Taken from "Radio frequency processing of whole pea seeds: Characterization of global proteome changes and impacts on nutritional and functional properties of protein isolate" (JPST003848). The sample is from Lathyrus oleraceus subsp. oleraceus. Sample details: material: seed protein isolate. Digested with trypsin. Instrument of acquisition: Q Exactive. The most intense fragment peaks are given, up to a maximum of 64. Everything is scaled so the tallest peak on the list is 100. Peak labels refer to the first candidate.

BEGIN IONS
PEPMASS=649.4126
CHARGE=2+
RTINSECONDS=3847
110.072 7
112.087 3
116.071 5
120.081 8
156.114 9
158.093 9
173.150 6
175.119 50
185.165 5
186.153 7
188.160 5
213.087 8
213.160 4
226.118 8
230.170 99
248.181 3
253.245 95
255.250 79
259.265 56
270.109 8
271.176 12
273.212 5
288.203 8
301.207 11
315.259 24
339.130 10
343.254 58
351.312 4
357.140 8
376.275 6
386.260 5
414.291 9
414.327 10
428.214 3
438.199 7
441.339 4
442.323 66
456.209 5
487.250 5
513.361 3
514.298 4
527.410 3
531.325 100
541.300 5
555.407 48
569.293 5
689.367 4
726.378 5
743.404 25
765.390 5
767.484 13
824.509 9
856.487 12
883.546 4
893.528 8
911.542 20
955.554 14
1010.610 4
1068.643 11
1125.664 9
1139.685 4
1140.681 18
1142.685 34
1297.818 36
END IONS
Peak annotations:
m/z 175.119: y1 +R
m/z 288.203: y2 +L
m/z 531.325: y5 +GSV
m/z 743.404: y7 +PD
m/z 856.487: y8 +L
m/z 955.554: y9 +V
m/z 343.254: b1 +[TMT6plex]-L
m/z 442.323: b2 +V
m/z 555.407: b3 +L
m/z 767.484: b5 +PD
m/z 824.509: b6 +G
m/z 911.542: b7 +S
m/z 1010.610: b8 +V
m/z 158.093: y1-NH3
m/z 271.176: y2-NH3
m/z 514.298: y5-NH3
m/z 726.378: y7-NH3
m/z 893.528: b7-H2O
m/z 315.259: a1
m/z 414.327: a2
m/z 527.410: a3
m/z 883.546: a7
m/z 185.165: int VL-CO
m/z 213.087: int PD
m/z 213.160: int VL
m/z 270.109: int PDG
m/z 357.140: int PDGS
m/z 456.209: int PDGSV
m/z 569.293: int PDGSVL
m/z 112.087: immonium R-NH3
m/z 230.170: intact tag
Candidate: [TMT6plex]-LVLPDGSVLR
Assignment confidence: probable
Molecular formula: C56[13C]4H105N14[15N]O16
Explained intensity: 57%
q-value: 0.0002